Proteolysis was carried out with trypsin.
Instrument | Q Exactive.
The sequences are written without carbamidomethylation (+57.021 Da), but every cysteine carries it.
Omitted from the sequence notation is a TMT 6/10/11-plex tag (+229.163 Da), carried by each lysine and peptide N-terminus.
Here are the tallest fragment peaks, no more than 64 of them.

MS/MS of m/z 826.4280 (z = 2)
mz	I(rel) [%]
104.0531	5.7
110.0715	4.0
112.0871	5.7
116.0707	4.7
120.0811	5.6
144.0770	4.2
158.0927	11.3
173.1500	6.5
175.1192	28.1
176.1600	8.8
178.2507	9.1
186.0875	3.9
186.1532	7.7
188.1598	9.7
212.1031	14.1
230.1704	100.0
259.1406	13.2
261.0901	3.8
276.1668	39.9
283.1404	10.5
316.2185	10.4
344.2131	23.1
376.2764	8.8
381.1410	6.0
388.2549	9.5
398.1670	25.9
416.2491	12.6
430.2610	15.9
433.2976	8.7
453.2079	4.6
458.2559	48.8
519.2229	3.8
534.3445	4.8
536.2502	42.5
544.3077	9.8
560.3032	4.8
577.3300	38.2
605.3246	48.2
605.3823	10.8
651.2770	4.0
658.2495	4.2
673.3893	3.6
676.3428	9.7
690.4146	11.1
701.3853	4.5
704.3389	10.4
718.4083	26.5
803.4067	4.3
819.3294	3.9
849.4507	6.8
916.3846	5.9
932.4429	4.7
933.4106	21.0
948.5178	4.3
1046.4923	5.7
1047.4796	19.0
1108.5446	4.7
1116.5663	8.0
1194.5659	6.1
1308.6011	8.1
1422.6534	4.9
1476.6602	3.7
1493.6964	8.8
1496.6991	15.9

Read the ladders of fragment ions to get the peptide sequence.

Precursor neutral mass is 1650.841 Da (m/z 826.4280, charge state 2+).

The y ladder begins at 19.018 (water plus a proton) and is read from the C-terminus:
y1 376.2764: +357.2586 = K(+229.16)
y2 433.2976: +57.0212 = G
y3 534.3445: +101.0469 = T
y4 605.3823: +71.0378 = A
y6 849.4507: +244.0684 = maybe D + E, or M(+15.99) + P; order not shown
y7 948.5178: +99.0671 = V
y8 1108.5446: +160.0268 = C(+57.02)
Subtract the last y ion from the whole peptide (MH+): 543.30 = maybe Q + W, after taking off the terminal +229.16; order not shown

Start at 1.007 (a proton) and follow the b series from the N-terminus:
b1 416.2491: +415.2418 = W with the terminal +229.16
b2 544.3077: +128.0586 = Q
b3 704.3389: +160.0312 = C(+57.02)
b4 803.4067: +99.0678 = V
b5 932.4429: +129.0362 = E
b6 1047.4796: +115.0367 = D

For the matched peptide, WQCVEDATGK, the calculated mass is 1650.844 Da.

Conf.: 0.99
Fragment ions: 230.1704 = intact tag, 376.2764 = y1, 388.2549 = a1, 416.2491 = b1, 433.2976 = y2, 534.3445 = y3, 544.3077 = b2, 605.3823 = y4, 676.3428 = a3, 704.3389 = b3, 803.4067 = b4, 849.4507 = y6, 932.4429 = b5, 948.5178 = y7, 1047.4796 = b6, 1108.5446 = y8